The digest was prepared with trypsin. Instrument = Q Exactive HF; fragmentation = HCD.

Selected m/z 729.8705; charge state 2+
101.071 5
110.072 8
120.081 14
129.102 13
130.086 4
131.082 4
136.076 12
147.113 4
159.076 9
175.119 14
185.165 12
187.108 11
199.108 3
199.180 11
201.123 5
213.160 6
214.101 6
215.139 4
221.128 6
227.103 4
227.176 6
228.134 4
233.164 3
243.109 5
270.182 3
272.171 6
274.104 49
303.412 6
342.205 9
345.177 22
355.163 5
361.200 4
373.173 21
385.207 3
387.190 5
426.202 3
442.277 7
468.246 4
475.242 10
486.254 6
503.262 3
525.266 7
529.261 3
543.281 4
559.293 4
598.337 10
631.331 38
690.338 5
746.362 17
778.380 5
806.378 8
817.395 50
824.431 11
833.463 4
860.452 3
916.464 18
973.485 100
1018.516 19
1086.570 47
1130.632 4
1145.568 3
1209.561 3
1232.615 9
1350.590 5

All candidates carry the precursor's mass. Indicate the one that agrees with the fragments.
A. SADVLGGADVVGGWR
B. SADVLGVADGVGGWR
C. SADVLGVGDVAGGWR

B = SADVLGVADGVGGWR. Per candidate, the matched b and y ions number 11 for A, 14 for B and 12 for C.

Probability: 99%
Annotation:
- 175.119: y1
- 361.200: y2
- 475.242: y4
- 631.331: y6
- 746.362: y7
- 817.395: y8
- 916.464: y9
- 973.485: y10
- 1086.570: y11
- 159.076: b2
- 274.104: b3
- 373.173: b4
- 486.254: b5
- 543.281: b6
- 355.163: b4-H2O
- 468.246: b5-H2O
- 525.266: b6-H2O
- 131.082: a2
- 345.177: a4
- 185.165: int. VL-CO
- 213.160: int. VL
- 228.134: int. GVA
- 270.182: int. VLG
- 385.207: int. DVLG